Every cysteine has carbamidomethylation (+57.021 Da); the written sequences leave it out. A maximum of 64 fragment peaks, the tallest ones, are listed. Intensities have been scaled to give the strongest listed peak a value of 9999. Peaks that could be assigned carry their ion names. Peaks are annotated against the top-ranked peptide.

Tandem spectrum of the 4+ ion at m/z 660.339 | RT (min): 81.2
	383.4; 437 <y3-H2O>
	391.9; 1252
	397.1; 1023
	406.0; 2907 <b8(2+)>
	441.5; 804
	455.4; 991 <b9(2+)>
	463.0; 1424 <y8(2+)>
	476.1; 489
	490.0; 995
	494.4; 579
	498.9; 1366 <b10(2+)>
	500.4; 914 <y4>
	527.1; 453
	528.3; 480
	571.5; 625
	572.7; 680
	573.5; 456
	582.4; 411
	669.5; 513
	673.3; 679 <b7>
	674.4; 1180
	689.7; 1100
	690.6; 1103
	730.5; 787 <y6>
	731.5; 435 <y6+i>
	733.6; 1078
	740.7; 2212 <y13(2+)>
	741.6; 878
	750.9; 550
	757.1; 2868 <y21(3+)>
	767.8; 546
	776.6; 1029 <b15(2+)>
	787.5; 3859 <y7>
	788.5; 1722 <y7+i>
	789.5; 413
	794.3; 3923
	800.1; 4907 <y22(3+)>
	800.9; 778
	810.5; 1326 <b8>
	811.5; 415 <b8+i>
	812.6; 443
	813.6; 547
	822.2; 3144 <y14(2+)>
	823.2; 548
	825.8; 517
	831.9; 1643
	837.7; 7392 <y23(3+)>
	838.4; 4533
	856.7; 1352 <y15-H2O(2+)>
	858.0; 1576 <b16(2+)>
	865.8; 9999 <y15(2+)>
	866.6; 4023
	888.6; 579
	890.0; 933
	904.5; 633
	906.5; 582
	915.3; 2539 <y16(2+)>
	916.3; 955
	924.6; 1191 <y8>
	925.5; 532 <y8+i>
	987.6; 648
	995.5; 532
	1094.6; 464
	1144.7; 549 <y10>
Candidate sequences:
  KLEASGSHVSYTAYGYHGTEVLIR - confident, 99%
Elemental formula: C118H180N32O37; Theoretical neutral mass: 2637.3187 Da; Bonds covered: 14 of 23; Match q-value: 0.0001; Observed mass: 2637.327 Da

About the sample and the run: The sample: organism: Bdellovibrio bacteriovorus; material: cells; extract: sucrose gradient top fraction (soluble cytosolic proteins); method: LTQ Orbitrap Velos, CID, 120 min stepped gradient. Proteolytic enzyme: trypsin. Fragmentation was carried out by CID. Fragment tolerance: 0.5 m/z.